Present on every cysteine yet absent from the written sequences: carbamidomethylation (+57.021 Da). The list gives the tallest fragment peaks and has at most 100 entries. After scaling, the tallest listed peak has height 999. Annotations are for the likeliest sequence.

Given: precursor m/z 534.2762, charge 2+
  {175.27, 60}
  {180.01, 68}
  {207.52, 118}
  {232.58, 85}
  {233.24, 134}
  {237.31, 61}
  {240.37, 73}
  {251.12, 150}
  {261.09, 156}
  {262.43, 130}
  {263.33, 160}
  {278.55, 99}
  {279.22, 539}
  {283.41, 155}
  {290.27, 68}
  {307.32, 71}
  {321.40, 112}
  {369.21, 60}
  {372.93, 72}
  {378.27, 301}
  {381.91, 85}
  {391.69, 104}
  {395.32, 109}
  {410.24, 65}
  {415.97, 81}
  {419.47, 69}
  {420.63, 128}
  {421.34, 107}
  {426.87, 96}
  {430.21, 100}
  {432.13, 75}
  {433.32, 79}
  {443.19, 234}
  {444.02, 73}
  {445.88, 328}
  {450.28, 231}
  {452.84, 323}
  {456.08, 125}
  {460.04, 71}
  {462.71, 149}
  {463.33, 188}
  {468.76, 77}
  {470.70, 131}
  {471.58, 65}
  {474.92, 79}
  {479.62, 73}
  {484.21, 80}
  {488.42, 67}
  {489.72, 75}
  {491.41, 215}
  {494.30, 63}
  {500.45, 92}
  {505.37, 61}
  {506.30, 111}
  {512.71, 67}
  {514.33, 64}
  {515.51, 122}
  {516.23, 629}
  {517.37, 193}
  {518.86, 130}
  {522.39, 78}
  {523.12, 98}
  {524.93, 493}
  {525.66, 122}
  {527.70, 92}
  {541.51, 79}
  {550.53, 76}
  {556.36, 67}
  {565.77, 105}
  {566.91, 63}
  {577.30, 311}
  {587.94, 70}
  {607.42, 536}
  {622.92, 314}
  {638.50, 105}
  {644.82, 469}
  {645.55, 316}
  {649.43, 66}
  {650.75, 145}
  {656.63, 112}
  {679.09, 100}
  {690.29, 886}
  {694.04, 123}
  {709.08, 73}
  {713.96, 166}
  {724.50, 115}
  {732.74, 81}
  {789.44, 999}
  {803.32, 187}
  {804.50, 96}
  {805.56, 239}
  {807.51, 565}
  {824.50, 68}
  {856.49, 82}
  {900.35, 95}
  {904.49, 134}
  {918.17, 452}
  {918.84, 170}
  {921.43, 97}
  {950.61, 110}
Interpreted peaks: a2 251.12, b2-H2O 261.09, y2 263.33, b2 279.22, b3 378.27, y8++ 452.84, b4 491.41, p-H2O++ 524.93, y5 577.30, y6 690.29, y7 789.44, b7 805.56, y8 904.49
Peptide call: YDVIKGELM (prob. 0.99)
Calculated monoisotopic mass: 1066.5369 Da
Error: +0.9 ppm
Measured neutral mass: 1066.538 Da
Peptide ends: one end was not made by the enzyme
Stretches of unproven order: K5-E7, L8-M9

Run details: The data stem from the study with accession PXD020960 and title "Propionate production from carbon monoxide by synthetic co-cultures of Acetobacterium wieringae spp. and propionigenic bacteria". The study's record names Acetobacterium wieringae and Anaerotignum neopropionicum DSM 3847. Conditions of this sample: strain: Acetobacterium wieringae strain JM + Anaerotignum neopropionicum DSM 3847; material: cell pellet; treatment: carbon monoxide with 20 mM acetate; medium: basal medium with 1 mM formate, 0.1 g/L yeast extract, 20 mM acetate, CO/N2/CO2 (50:30:20) headspace; time: day 15; extract: SDS lysate, in-gel trypsin digest; fraction: gel slice 3. The enzyme used for digestion was trypsin. Fragmentation by CID; spectra measured on LTQ Orbitrap. Fragment m/z values are accurate only to about 0.5.